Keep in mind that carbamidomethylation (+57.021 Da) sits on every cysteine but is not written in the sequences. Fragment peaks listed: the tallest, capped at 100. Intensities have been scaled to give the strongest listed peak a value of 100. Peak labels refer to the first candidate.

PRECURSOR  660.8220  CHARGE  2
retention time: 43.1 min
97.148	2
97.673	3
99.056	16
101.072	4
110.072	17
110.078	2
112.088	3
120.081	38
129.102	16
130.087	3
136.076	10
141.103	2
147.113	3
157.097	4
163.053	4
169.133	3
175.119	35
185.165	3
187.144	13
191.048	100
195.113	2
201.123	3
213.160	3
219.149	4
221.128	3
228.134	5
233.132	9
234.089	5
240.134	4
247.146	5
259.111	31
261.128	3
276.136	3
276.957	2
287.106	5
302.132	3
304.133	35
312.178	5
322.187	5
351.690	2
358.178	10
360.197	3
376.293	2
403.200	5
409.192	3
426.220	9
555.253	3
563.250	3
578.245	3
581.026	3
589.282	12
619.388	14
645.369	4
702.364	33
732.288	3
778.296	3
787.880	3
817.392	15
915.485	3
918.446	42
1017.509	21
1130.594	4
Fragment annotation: 175.119 [y1 +R]; 312.178 [y2 +H]; 426.220 [y3 +N]; 589.282 [y4 +Y]; 702.364 [y5 +I]; 351.690 [y5^2+]; 817.392 [y6 +D]; 918.446 [y7 +T]; 1017.509 [y8 +V]; 1130.594 [y9 +I]; 191.048 [b1 +[Carbamyl]-M[Oxidation]]; 304.133 [b2 +I]; 403.200 [b3 +V]; 409.192 [y3-NH3]; 240.134 [b2-CH4SO]; 163.053 [a1]; 276.136 [a2]; 185.165 [int. IV-CO]; 201.123 [int. VT]; 213.160 [int. IV]; 110.072 [imm. H]; 112.088 [imm. R-NH3]; 136.076 [imm. Y]
Best candidate: [Carbamyl]-M[Oxidation]IVTDIYNHR
Match confidence: 99%
Modifications: carbamylation on the N-terminus and oxidation on M1 | Elemental formula: C56H89N17O18S | Error: +0.2 ppm | Share of listed intensity explained: 60% | Organism: Homo sapiens | Order taken from the database: none

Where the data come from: Sample source (organism): Homo sapiens. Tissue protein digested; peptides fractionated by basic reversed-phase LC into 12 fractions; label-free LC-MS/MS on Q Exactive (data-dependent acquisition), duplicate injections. Experimental condition: material: lung tissue; clinical group: lung squamous cell carcinoma tumor; method: label-free LC-MS/MS, Q Exactive, basic reversed-phase fractionation; fraction: bRPLC fraction 07. Protease used: trypsin. Fragmentation type: HCD.